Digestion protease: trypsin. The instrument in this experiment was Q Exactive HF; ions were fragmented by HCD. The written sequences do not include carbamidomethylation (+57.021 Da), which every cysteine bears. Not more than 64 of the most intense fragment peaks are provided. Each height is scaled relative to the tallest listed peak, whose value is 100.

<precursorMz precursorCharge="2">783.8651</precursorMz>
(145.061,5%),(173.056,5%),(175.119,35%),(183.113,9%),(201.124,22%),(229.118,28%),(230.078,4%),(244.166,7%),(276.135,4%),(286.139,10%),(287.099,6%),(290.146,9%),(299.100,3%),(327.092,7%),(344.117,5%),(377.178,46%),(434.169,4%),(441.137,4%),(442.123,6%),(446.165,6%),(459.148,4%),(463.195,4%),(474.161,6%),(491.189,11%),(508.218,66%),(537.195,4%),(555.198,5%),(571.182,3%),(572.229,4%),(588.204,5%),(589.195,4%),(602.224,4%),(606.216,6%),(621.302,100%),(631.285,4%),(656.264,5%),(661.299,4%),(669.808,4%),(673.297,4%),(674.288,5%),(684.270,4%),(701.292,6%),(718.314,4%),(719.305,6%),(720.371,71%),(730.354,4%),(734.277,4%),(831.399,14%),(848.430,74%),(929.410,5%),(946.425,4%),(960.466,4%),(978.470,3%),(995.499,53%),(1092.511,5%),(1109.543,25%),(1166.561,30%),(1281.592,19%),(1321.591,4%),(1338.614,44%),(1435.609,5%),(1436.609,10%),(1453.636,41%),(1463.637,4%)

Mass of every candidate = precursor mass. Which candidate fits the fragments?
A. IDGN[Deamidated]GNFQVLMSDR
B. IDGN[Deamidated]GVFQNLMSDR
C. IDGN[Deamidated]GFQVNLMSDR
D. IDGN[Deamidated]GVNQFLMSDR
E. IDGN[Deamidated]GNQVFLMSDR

A; IDGN[Deamidated]GNFQVLMSDR.

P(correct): 99%
Explained peaks:
mz,ion
145.061,DG-CO internal
173.056,DG internal
175.119,y_1
201.124,a_2
229.118,b_2
230.078,GN[Deamidated]G internal
276.135,FQ internal
286.139,b_3
287.099,N[Deamidated]GN internal
290.146,y_2
377.178,y_3
434.169,N[Deamidated]GNF internal
491.189,y_4-NH3
508.218,y_4
555.198,b_6-NH3
572.229,b_6
621.302,y_5
661.299,y_12-NH3^2
669.808,y_12^2
701.292,b_7-H2O
718.314,y_13-H2O^2
719.305,b_7
720.371,y_6
831.399,y_7-NH3
848.430,y_7
946.425,b_9
978.470,y_8-NH3
995.499,y_8
1092.511,y_9-NH3
1109.543,y_9
1166.561,y_10
1281.592,y_11
1321.591,y_12-NH3
1338.614,y_12
1436.609,y_13-NH3
1453.636,y_13